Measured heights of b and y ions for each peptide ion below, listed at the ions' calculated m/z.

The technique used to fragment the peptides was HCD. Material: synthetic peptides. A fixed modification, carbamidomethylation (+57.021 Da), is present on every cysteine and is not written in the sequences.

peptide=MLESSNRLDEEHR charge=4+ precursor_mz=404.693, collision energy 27
156.593	3	y2++
175.119	11	y1
221.114	1	y3++
245.132	6	b2
285.635	3	y4++
312.178	17	y2
343.149	1	y5++
356.844	1	y8+++
385.855	3	y9+++
414.866	9	y10+++
441.220	8	y3
477.741	2	y7++
495.574	1	y12+++
534.763	12	y8++
570.263	13	y4
578.279	27	y9++
621.795	100	y10++
685.290	7	y5
686.316	51	y11++
798.374	2	y6

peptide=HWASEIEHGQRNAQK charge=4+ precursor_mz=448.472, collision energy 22
147.113	22	y1
313.502	33	y8+++
324.146	46	b2
394.211	24	y10+++
401.220	38	y7++
427.196	15	b7++
469.749	100	y8++
482.215	10	b4
489.915	38	y13+++
534.271	85	y9++
548.926	50	b14+++
551.941	43	y14+++
590.813	28	y10++
611.257	59	b5
655.334	17	y11++
698.850	24	y12++
724.341	11	b6
734.369	14	y13++

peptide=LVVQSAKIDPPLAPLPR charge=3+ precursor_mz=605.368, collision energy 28
175.119	1	y1
213.160	71	b2
241.658	19	y4++
272.172	7	y2
277.176	4	y5++
312.228	11	b3
382.245	18	y7++
385.256	2	y3
430.771	93	y8++
440.287	4	b4
477.785	9	b9++
482.309	82	y4
488.285	2	y9++
526.311	9	b10++
527.319	3	b5
553.346	43	y5
574.837	10	b11++
598.356	4	b6
608.874	6	y11++
631.379	3	b12++
644.393	7	y12++
666.430	26	y6
666.898	2	b13++
687.909	32	y13++
726.451	3	b7
751.938	36	y14++
763.482	45	y7
801.472	100	y15++
851.007	9	y16++
860.535	88	y8
954.562	39	b9
975.562	13	y9
1051.615	6	b10
1088.646	7	y10
1216.741	1	y11
1261.751	1	b12
1332.789	2	b13
1374.810	1	y13

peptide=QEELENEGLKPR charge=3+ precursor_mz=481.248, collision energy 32
175.119	14	y1
200.637	4	y3++
257.179	3	y4++
258.108	8	b2
272.172	100	y2
285.690	39	y5++
350.211	17	y6++
387.151	4	b3
400.267	57	y3
407.233	66	y7++
471.754	87	y8++
500.235	2	b4
513.351	22	y4
528.296	59	y9++
570.372	99	y5
592.817	31	y10++
629.278	2	b5
634.312	1	b11++
657.338	7	y11++
699.415	32	y6
743.321	1	b6
813.458	36	y7
942.500	17	y8
1055.584	2	y9

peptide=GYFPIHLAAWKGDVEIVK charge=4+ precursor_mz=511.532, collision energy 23
147.113	2	y1
221.092	11	b2
246.181	1	y2
368.160	3	b3
444.263	2	y8++
488.308	1	y4
489.277	2	y13+++
519.273	1	b14+++
526.972	3	y14+++
537.303	1	y9++
559.323	52	y15+++
572.822	1	y10++
587.376	1	y5
608.340	100	y11++
608.345	100	y16+++
664.882	3	y12++
715.356	2	b6
733.412	6	y13++
759.425	4	y7
789.954	5	y14++
838.480	1	y15++
887.520	1	y8

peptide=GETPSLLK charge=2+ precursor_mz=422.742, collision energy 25
147.113	65	y1
187.071	66	b2
260.197	11	y2
279.186	14	y5++
288.119	18	b3
329.710	26	y6++
460.313	20	y4
557.366	100	y5
658.413	96	y6

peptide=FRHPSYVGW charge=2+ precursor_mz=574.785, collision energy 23
205.097	73	y1
262.119	89	y2
304.177	19	b2
361.187	19	y3
394.696	34	b6++
441.236	37	b3
444.230	100	b7++
472.741	83	b8++
524.250	8	y4
538.288	7	b4
625.320	15	b5
708.335	34	y6
788.384	60	b6
845.394	20	y7
887.452	91	b7
944.474	59	b8

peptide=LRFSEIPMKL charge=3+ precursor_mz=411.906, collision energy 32
132.102	11	y1
244.649	22	y4++
260.197	38	y2
270.192	6	b2
391.237	9	y3
488.290	32	y4
504.293	12	b4
633.336	100	b5
746.420	3	b6